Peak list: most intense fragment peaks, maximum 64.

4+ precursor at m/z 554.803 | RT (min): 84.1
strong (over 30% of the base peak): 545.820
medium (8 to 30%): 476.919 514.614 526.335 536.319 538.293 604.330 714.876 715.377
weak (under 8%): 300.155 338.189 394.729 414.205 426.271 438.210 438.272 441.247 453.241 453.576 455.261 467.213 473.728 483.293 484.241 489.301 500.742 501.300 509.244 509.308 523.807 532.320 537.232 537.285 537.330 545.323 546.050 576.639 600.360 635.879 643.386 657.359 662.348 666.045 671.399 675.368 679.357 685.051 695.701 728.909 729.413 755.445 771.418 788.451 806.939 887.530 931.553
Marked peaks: [(300.155, "internal LDA"), (338.189, "y7++"), (394.729, "y8++"), (438.210, "b9++"), (453.241, "b14+++"), (453.576, "b14+++ 13C"), (473.728, "b10++"), (476.919, "b15+++"), (489.301, "y5"), (509.244, "b11++"), (514.614, "b16+++"), (538.293, "b17+++"), (576.639, "b18+++"), (600.360, "y12++"), (604.330, "y6"), (635.879, "y13++"), (657.359, "y7-H2O"), (671.399, "y14++"), (675.368, "y7"), (679.357, "b14++"), (695.701, "b22+++"), (714.876, "b15++"), (715.377, "b15++ 13C"), (728.909, "y15++"), (729.413, "y15++ 13C"), (771.418, "b16++"), (788.451, "y8"), (806.939, "b17++")]
ID: AGKDTSSLDAAIRAALADGKATL, 90%
Intensity explained: 40%
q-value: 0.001
Protein's organism: Chlamydomonas reinhardtii
Stretches of unproven order: A1-L8, I12-A14, G19-T22

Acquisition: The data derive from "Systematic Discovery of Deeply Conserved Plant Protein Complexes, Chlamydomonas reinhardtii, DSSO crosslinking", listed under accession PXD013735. The origin of the sample is Chlamydomonas reinhardtii. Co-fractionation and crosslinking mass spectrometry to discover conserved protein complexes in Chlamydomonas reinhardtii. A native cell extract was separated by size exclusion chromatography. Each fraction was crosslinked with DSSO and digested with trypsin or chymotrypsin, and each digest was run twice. Experimental condition: run type: fraction series; strain: UTEX 90; material: whole-cell native extract; treatment: DSSO crosslinking (0.5 mM, 1 hour); extract: size exclusion chromatography fraction of native extract; fraction: SEC fraction 15. Digestion: chymotrypsin. Fragment spectra were generated by CID and measured on Orbitrap Fusion Lumos.